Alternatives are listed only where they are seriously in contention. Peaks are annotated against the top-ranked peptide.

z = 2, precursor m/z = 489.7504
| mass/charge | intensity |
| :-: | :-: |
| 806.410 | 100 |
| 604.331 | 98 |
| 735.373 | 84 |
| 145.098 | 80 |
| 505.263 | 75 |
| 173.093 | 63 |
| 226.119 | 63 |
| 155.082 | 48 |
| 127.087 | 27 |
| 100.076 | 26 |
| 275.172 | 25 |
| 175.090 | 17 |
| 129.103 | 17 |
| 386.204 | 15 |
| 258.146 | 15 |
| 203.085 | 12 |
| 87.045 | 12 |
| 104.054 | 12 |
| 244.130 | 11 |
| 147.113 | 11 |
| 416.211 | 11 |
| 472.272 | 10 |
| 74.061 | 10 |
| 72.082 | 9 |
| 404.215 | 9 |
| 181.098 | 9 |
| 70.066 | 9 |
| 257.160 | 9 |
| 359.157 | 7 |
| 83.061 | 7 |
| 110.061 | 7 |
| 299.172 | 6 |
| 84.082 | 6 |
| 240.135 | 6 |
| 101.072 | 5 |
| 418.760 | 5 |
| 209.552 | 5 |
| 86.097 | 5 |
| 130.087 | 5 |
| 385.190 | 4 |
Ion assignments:
y1	147.113
y2	275.172
y3	404.215
y4	505.263
y5	604.331
y6	735.373
y7	806.410
b2	173.093
b3	244.130
y1-18	129.103
y1-17	130.087
y2-18	257.160
y2-17	258.146
y3-18	386.204
b2-18	155.082
b3-18	226.119
a2	145.098
int. AM-28	175.090
int. AM	203.085
int. TEQ	359.157
imm V	72.082
imm T	74.061
imm K-17	84.082
imm Q	101.072
imm M	104.054
Hits:
1. ATAMVTEQK (almost certain)
Molecular formula: C40H71N11O15S | Precursor mass error: +1.1 ppm | Matched intensity: 84% | Bond coverage: 7 of 8 | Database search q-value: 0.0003 | From protein: Granule associated Rac and RHOG effector protein 1 (GARRE1, O15063) | Taxon: Homo sapiens | Stretches of unproven order: A1-T2

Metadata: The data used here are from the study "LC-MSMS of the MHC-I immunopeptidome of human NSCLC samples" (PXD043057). Biological source: Homo sapiens. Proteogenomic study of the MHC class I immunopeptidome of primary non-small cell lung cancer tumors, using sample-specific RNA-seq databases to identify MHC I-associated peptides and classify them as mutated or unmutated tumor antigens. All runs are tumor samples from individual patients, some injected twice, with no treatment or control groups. The sample: material: lung tumor tissue; clinical group: non-small cell lung carcinoma; extract: MHC class I immunoprecipitation (W6/32), eluted peptides. The peptides went into the measurement without being digested by a protease. What were the spectra measured on? orbitrap.